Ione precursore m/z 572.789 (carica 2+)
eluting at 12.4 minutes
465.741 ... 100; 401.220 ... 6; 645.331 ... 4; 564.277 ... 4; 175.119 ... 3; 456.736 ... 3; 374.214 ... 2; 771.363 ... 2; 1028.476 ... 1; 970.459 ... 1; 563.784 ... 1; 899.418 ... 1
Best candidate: VDERAAEQAR (confidence 99%)
Mods: none
Chemical formula: C45H77N17O18
Monoisotopic mass: 1143.5632 Da
Share of listed intensity explained: 100%
Matched peaks:
465.741 ... 100 "y8²⁺"; 401.220 ... 6 "y7²⁺"; 645.331 ... 4 "y6"; 564.277 ... 4 "precursor-NH3²⁺"; 175.119 ... 3 "y1"; 456.736 ... 3 "y8-H2O²⁺"; 374.214 ... 2 "y3"; 771.363 ... 2 "b7"; 1028.476 ... 1 "y9-NH3"; 970.459 ... 1 "b9"; 563.784 ... 1 "precursor-H2O²⁺"; 899.418 ... 1 "b8"

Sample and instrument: Sample conditions: run type: standard. Fragmentation by HCD. The sample consists of synthetic peptides.